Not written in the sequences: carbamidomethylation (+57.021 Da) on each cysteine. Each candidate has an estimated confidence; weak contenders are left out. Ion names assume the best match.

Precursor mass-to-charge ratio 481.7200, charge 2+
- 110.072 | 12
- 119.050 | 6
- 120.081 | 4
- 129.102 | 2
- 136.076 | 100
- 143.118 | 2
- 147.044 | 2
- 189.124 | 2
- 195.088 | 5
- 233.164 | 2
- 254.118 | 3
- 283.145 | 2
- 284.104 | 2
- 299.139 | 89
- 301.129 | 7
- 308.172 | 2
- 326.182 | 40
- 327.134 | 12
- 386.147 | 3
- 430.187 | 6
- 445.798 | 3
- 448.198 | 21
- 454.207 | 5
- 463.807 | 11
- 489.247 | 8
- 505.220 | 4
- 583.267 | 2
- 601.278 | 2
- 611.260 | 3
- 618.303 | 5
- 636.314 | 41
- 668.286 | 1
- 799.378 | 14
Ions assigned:
189.124 → y2 +GL
326.182 → y3 +H
489.247 → y4 +Y
636.314 → y5 +F
799.378 → y6 +Y
327.134 → b2 +YY
308.172 → y3-H2O
299.139 → a2
195.088 → int(HG)
301.129 → int(YH)
448.198 → int(FYH)
505.220 → int(FYHG)
611.260 → int(YFYH)
110.072 → imm H
120.081 → imm F
136.076 → imm Y
Candidate: YYFYHGL
How sure: 90%
Competing matches: n/a
Calculated mass: 961.4334 Da; Precursor mass error: -8.3 ppm; Matched intensity: 86%; Bonds covered: 5 of 6; Source protein: N-alpha-acetyltransferase 10 (NAA10, P41227); Observed mass: 961.425 Da; Residues the ladder does not order: G6-L7

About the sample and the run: organism=Homo sapiens. Spectra were acquired by HCD fragmentation.